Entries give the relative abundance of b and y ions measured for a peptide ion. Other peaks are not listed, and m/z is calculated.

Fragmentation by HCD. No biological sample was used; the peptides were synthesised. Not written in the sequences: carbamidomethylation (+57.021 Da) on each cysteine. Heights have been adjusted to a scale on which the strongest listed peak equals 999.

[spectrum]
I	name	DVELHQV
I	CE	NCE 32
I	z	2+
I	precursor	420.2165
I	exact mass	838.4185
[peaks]
* {"mz": 118.086, "i": 105} (y(1))
* {"mz": 215.103, "i": 473} (b(2))
* {"mz": 246.145, "i": 263} (y(2))
* {"mz": 344.145, "i": 53} (b(3))
* {"mz": 383.204, "i": 999} (y(3))
* {"mz": 496.288, "i": 315} (y(4))
* {"mz": 625.330, "i": 789} (y(5))

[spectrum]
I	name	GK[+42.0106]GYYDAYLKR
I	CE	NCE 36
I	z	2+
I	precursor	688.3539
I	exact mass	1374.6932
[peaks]
* {"mz": 175.119, "i": 320} (y(1))
* {"mz": 228.134, "i": 420} (b(2))
* {"mz": 285.156, "i": 430} (b(3))
* {"mz": 303.214, "i": 80} (y(2))
* {"mz": 416.298, "i": 110} (y(3))
* {"mz": 448.219, "i": 10} (b(4))
* {"mz": 464.748, "i": 30} (y(7)(2+))
* {"mz": 574.790, "i": 20} (y(9)(2+))
* {"mz": 579.361, "i": 140} (y(4))
* {"mz": 650.398, "i": 679} (y(5))
* {"mz": 765.425, "i": 370} (y(6))
* {"mz": 928.489, "i": 549} (y(7))
* {"mz": 1091.552, "i": 210} (y(8))
* {"mz": 1148.573, "i": 999} (y(9))

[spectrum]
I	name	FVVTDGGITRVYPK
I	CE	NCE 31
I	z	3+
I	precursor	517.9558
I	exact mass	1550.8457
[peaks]
* {"mz": 147.113, "i": 110} (y(1))
* {"mz": 244.166, "i": 480} (y(2))
* {"mz": 247.144, "i": 410} (b(2))
* {"mz": 346.213, "i": 20} (b(3))
* {"mz": 407.229, "i": 50} (y(3))
* {"mz": 467.279, "i": 10} (y(8)(2+))
* {"mz": 495.790, "i": 260} (y(9)(2+))
* {"mz": 506.297, "i": 10} (y(4))
* {"mz": 553.304, "i": 200} (y(10)(2+))
* {"mz": 603.828, "i": 599} (y(11)(2+))
* {"mz": 653.362, "i": 999} (y(12)(2+))
* {"mz": 662.398, "i": 20} (y(5))
* {"mz": 702.896, "i": 100} (y(13)(2+))
* {"mz": 763.446, "i": 60} (y(6))
* {"mz": 876.530, "i": 20} (y(7))
* {"mz": 933.552, "i": 20} (y(8))
* {"mz": 990.573, "i": 60} (y(9))
* {"mz": 1105.600, "i": 120} (y(10))
* {"mz": 1206.648, "i": 40} (y(11))

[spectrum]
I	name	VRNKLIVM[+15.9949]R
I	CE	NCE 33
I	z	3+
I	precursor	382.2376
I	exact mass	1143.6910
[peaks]
* {"mz": 175.119, "i": 384} (y(1))
* {"mz": 249.661, "i": 13} (b(4)(2+))
* {"mz": 256.177, "i": 154} (b(2))
* {"mz": 306.203, "i": 320} (b(5)(2+))
* {"mz": 322.154, "i": 77} (y(2))
* {"mz": 362.745, "i": 51} (b(6)(2+))
* {"mz": 370.220, "i": 243} (b(3))
* {"mz": 388.247, "i": 51} (y(6)(2+))
* {"mz": 421.223, "i": 410} (y(3))
* {"mz": 498.315, "i": 999} (b(4))
* {"mz": 534.307, "i": 359} (y(4))
* {"mz": 611.399, "i": 179} (b(5))
* {"mz": 647.391, "i": 51} (y(5))
* {"mz": 724.483, "i": 26} (b(6))

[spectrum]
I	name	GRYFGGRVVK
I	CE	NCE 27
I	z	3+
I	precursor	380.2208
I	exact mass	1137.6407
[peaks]
* {"mz": 147.113, "i": 260} (y(1))
* {"mz": 214.130, "i": 100} (b(2))
* {"mz": 246.181, "i": 30} (y(2))
* {"mz": 308.200, "i": 30} (y(6)(2+))
* {"mz": 345.250, "i": 20} (y(3))
* {"mz": 377.193, "i": 210} (b(3))
* {"mz": 381.735, "i": 40} (y(7)(2+))
* {"mz": 397.706, "i": 769} (b(7)(2+))
* {"mz": 447.241, "i": 609} (b(8)(2+))
* {"mz": 463.266, "i": 70} (y(8)(2+))
* {"mz": 496.775, "i": 999} (b(9)(2+))
* {"mz": 524.262, "i": 40} (b(4))
* {"mz": 558.372, "i": 30} (y(5))
* {"mz": 581.283, "i": 20} (b(5))
* {"mz": 615.394, "i": 110} (y(6))
* {"mz": 638.305, "i": 10} (b(6))
* {"mz": 762.462, "i": 10} (y(7))

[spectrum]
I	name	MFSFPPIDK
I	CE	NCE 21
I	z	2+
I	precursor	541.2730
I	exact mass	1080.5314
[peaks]
* {"mz": 147.113, "i": 20} (y(1))
* {"mz": 262.140, "i": 30} (y(2))
* {"mz": 279.116, "i": 470} (b(2))
* {"mz": 366.148, "i": 110} (b(3))
* {"mz": 472.277, "i": 20} (y(4))
* {"mz": 475.753, "i": 60} (y(8)(2+))
* {"mz": 513.217, "i": 20} (b(4))
* {"mz": 569.329, "i": 460} (y(5))
* {"mz": 716.398, "i": 140} (y(6))
* {"mz": 803.430, "i": 999} (y(7))
* {"mz": 820.406, "i": 10} (b(7))
* {"mz": 950.498, "i": 200} (y(8))

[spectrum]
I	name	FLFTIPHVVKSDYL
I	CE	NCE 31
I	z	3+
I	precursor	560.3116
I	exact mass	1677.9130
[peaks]
* {"mz": 132.102, "i": 30} (y(1))
* {"mz": 261.160, "i": 350} (b(2))
* {"mz": 295.165, "i": 90} (y(2))
* {"mz": 408.228, "i": 10} (b(3))
* {"mz": 480.761, "i": 180} (y(8)(2+))
* {"mz": 529.287, "i": 999} (y(9)(2+))
* {"mz": 585.830, "i": 120} (y(10)(2+))
* {"mz": 625.319, "i": 80} (y(5))
* {"mz": 636.353, "i": 90} (y(11)(2+))
* {"mz": 709.888, "i": 519} (y(12)(2+))
* {"mz": 724.388, "i": 120} (y(6))
* {"mz": 766.430, "i": 80} (y(13)(2+))
* {"mz": 823.456, "i": 120} (y(7))
* {"mz": 960.515, "i": 70} (y(8))
* {"mz": 1057.568, "i": 410} (y(9))
* {"mz": 1170.652, "i": 30} (y(10))

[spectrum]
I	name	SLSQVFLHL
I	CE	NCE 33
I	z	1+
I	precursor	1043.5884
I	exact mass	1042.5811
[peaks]
* {"mz": 201.123, "i": 190} (b(2))
* {"mz": 269.161, "i": 999} (y(2))
* {"mz": 288.155, "i": 60} (b(3))
* {"mz": 382.245, "i": 210} (y(3))
* {"mz": 416.214, "i": 200} (b(4))
* {"mz": 515.282, "i": 300} (b(5))
* {"mz": 529.313, "i": 240} (y(4))
* {"mz": 628.382, "i": 80} (y(5))
* {"mz": 662.351, "i": 160} (b(6))
* {"mz": 775.435, "i": 60} (b(7))
* {"mz": 843.472, "i": 50} (y(7))
* {"mz": 912.494, "i": 150} (b(8))

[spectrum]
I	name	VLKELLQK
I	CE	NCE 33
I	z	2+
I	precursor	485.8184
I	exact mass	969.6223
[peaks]
* {"mz": 147.113, "i": 799} (y(1))
* {"mz": 213.160, "i": 180} (b(2))
* {"mz": 275.171, "i": 220} (y(2))
* {"mz": 379.742, "i": 360} (y(6)(2+))
* {"mz": 388.255, "i": 160} (y(3))
* {"mz": 436.284, "i": 300} (y(7)(2+))
* {"mz": 470.297, "i": 60} (b(4))
* {"mz": 501.340, "i": 230} (y(4))
* {"mz": 583.381, "i": 80} (b(5))
* {"mz": 630.382, "i": 539} (y(5))
* {"mz": 696.465, "i": 50} (b(6))
* {"mz": 758.477, "i": 999} (y(6))
* {"mz": 871.561, "i": 220} (y(7))

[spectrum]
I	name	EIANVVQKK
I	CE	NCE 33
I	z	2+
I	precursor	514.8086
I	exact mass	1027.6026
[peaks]
* {"mz": 147.113, "i": 619} (y(1))
* {"mz": 243.134, "i": 230} (b(2))
* {"mz": 275.208, "i": 300} (y(2))
* {"mz": 314.171, "i": 40} (b(3))
* {"mz": 358.227, "i": 100} (y(6)(2+))
* {"mz": 393.745, "i": 270} (y(7)(2+))
* {"mz": 403.266, "i": 270} (y(3))
* {"mz": 428.214, "i": 70} (b(4))
* {"mz": 450.287, "i": 100} (y(8)(2+))
* {"mz": 502.335, "i": 460} (y(4))
* {"mz": 527.282, "i": 50} (b(5))
* {"mz": 601.403, "i": 240} (y(5))
* {"mz": 715.446, "i": 410} (y(6))
* {"mz": 786.483, "i": 999} (y(7))

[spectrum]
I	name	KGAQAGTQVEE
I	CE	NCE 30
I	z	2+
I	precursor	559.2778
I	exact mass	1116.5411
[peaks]
* {"mz": 148.060, "i": 420} (y(1))
* {"mz": 277.103, "i": 230} (y(2))
* {"mz": 307.666, "i": 30} (b(7)(2+))
* {"mz": 371.696, "i": 140} (b(8)(2+))
* {"mz": 376.171, "i": 60} (y(3))
* {"mz": 385.219, "i": 30} (b(4))
* {"mz": 421.230, "i": 120} (b(9)(2+))
* {"mz": 456.257, "i": 80} (b(5))
* {"mz": 485.751, "i": 50} (b(10)(2+))
* {"mz": 513.278, "i": 70} (b(6))
* {"mz": 614.326, "i": 140} (b(7))
* {"mz": 742.384, "i": 999} (b(8))
* {"mz": 841.453, "i": 879} (b(9))
* {"mz": 970.495, "i": 340} (b(10))

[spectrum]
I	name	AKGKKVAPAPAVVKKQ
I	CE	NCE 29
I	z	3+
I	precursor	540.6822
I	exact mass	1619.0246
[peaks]
* {"mz": 147.076, "i": 70} (y(1))
* {"mz": 200.139, "i": 80} (b(2))
* {"mz": 275.171, "i": 70} (y(2))
* {"mz": 301.205, "i": 20} (y(5)(2+))
* {"mz": 342.232, "i": 40} (b(7)(2+))
* {"mz": 385.256, "i": 999} (b(4))
* {"mz": 390.758, "i": 110} (b(8)(2+))
* {"mz": 403.266, "i": 70} (y(3))
* {"mz": 426.277, "i": 390} (b(9)(2+))
* {"mz": 469.295, "i": 90} (y(9)(2+))
* {"mz": 474.803, "i": 110} (b(10)(2+))
* {"mz": 502.335, "i": 120} (y(4))
* {"mz": 504.814, "i": 20} (y(10)(2+))
* {"mz": 510.322, "i": 130} (b(11)(2+))
* {"mz": 513.351, "i": 20} (b(5))
* {"mz": 559.856, "i": 80} (b(12)(2+))
* {"mz": 601.403, "i": 140} (y(5))
* {"mz": 609.390, "i": 40} (b(13)(2+))
* {"mz": 612.419, "i": 30} (b(6))
* {"mz": 618.395, "i": 40} (y(12)(2+))
* {"mz": 672.440, "i": 120} (y(6))
* {"mz": 673.438, "i": 50} (b(14)(2+))
* {"mz": 682.443, "i": 10} (y(13)(2+))
* {"mz": 683.456, "i": 130} (b(7))
* {"mz": 710.954, "i": 160} (y(14)(2+))
* {"mz": 737.485, "i": 50} (b(15)(2+))
* {"mz": 769.493, "i": 280} (y(7))
* {"mz": 780.509, "i": 20} (b(8))
* {"mz": 840.530, "i": 40} (y(8))
* {"mz": 851.546, "i": 300} (b(9))
* {"mz": 937.583, "i": 30} (y(9))

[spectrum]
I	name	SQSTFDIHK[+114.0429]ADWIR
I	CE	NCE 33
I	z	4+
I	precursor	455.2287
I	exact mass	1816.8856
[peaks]
* {"mz": 175.119, "i": 500} (y(1))
* {"mz": 216.098, "i": 669} (b(2))
* {"mz": 237.645, "i": 40} (y(3)(2+))
* {"mz": 288.203, "i": 450} (y(2))
* {"mz": 303.130, "i": 60} (b(3))
* {"mz": 451.746, "i": 70} (y(6)(2+))
* {"mz": 472.246, "i": 40} (y(10)(3+))
* {"mz": 474.282, "i": 999} (y(3))
* {"mz": 520.275, "i": 949} (y(7)(2+))
* {"mz": 576.817, "i": 500} (y(8)(2+))
* {"mz": 589.309, "i": 440} (y(4))
* {"mz": 634.331, "i": 639} (y(9)(2+))
* {"mz": 660.346, "i": 859} (y(5))
* {"mz": 707.865, "i": 839} (y(10)(2+))
* {"mz": 758.389, "i": 130} (y(11)(2+))
* {"mz": 902.484, "i": 519} (y(6))
* {"mz": 1039.543, "i": 190} (y(7))

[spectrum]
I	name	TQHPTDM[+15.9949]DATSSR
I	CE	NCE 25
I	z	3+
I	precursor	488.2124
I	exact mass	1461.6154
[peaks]
* {"mz": 175.119, "i": 20} (y(1))
* {"mz": 225.619, "i": 40} (y(4)(2+))
* {"mz": 230.114, "i": 70} (b(2))
* {"mz": 262.151, "i": 40} (y(2))
* {"mz": 340.654, "i": 80} (b(6)(2+))
* {"mz": 349.183, "i": 300} (y(3))
* {"mz": 367.172, "i": 180} (b(3))
* {"mz": 392.169, "i": 30} (y(7)(2+))
* {"mz": 414.171, "i": 110} (b(7)(2+))
* {"mz": 450.231, "i": 999} (y(4))
* {"mz": 471.685, "i": 450} (b(8)(2+))
* {"mz": 507.203, "i": 80} (b(9)(2+))
* {"mz": 521.268, "i": 260} (y(5))
* {"mz": 548.732, "i": 120} (y(10)(2+))
* {"mz": 557.727, "i": 20} (b(10)(2+))
* {"mz": 565.273, "i": 30} (b(5))
* {"mz": 617.262, "i": 50} (y(11)(2+))
* {"mz": 636.295, "i": 260} (y(6))
* {"mz": 680.300, "i": 150} (b(6))
* {"mz": 681.291, "i": 50} (y(12)(2+))
* {"mz": 783.330, "i": 20} (y(7))
* {"mz": 827.335, "i": 50} (b(7))
* {"mz": 898.357, "i": 10} (y(8))
* {"mz": 942.362, "i": 130} (b(8))
* {"mz": 1013.399, "i": 20} (b(9))
* {"mz": 1096.458, "i": 10} (y(10))